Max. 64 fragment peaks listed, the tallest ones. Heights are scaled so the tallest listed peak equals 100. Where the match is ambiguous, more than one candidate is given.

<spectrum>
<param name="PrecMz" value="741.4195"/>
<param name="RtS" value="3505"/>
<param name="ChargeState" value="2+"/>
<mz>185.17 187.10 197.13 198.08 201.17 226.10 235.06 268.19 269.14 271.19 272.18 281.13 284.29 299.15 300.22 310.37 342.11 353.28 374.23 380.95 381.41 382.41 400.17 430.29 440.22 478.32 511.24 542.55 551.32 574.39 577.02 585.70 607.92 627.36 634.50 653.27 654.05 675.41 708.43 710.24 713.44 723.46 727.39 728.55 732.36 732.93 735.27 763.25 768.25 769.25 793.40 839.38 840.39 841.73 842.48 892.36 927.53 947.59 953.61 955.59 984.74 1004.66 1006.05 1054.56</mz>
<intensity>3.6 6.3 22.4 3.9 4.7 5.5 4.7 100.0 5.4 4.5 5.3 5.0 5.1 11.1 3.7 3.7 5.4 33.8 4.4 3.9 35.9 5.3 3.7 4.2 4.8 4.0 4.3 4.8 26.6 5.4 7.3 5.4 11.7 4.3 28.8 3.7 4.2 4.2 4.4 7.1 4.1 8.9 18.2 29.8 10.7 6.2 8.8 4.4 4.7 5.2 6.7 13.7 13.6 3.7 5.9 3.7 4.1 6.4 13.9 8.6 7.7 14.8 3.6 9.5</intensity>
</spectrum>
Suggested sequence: PVALPGSQGTSLNLK (0.99)
PTMs: none
Molecular formula: C65H112N18O21
Precursor mass error: -0.3 ppm
Share of listed intensity explained: 48%
Bonds covered: 8 of 14
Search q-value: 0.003
Neutral mass: 1480.824 Da
Residues whose order the peaks leave open: P1-V2, S7-G9, S11-L12, N13-K15
Identified fragments: 268.19 = b3; 381.41 = b4; 353.28 = a4; 634.50 = y13-H2O^2; 551.32 = y11^2; 197.13 = b2; 1004.66 = y10; 607.92 = y12^2; 947.59 = y9; 842.48 = y8-H2O; 574.39 = y5; 382.41 = b4 M+1; 374.23 = y3; 675.41 = y6; 478.32 = b5

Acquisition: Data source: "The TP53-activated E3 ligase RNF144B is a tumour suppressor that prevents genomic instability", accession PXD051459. Taxonomy: Mus musculus. Experimental condition: material: oncogene-expressing (E1A, HRas G12V) mouse embryonic fibroblasts; genotype: Rnf144b knockdown (shRNA); medium: DMEM with 10% FBS. Digested with trypsin. Instrument used: Orbitrap Eclipse. Fragmentation used: HCD. Fragments were measured at unit resolution, so match them within 0.5 m/z.